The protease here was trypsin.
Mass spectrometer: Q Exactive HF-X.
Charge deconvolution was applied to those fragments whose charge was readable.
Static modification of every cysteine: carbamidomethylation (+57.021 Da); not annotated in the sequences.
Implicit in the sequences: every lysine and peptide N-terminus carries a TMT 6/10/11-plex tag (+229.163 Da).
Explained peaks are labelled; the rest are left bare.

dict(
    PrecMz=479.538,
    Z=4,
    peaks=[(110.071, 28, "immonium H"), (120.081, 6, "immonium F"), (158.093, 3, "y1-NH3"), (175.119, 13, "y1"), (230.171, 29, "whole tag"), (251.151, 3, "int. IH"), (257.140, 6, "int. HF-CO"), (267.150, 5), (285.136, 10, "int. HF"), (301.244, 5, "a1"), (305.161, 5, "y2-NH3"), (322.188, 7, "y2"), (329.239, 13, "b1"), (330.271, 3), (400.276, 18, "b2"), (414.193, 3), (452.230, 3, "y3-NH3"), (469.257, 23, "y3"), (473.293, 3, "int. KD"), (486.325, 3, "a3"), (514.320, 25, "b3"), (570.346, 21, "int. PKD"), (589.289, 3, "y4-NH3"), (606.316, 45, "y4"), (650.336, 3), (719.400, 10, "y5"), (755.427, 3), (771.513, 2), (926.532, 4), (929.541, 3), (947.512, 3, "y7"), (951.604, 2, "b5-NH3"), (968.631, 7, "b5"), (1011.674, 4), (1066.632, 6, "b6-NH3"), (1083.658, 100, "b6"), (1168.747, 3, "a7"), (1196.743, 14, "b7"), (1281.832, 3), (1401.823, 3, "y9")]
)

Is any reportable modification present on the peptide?
None.

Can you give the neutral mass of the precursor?
Taking the proton mass 1.00728 off the m/z and then multiplying by 4 gives 1914.123 Da.

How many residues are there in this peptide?
Length: 12 residues.

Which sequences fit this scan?
VANPKDIIHFFR
Certainty: 99%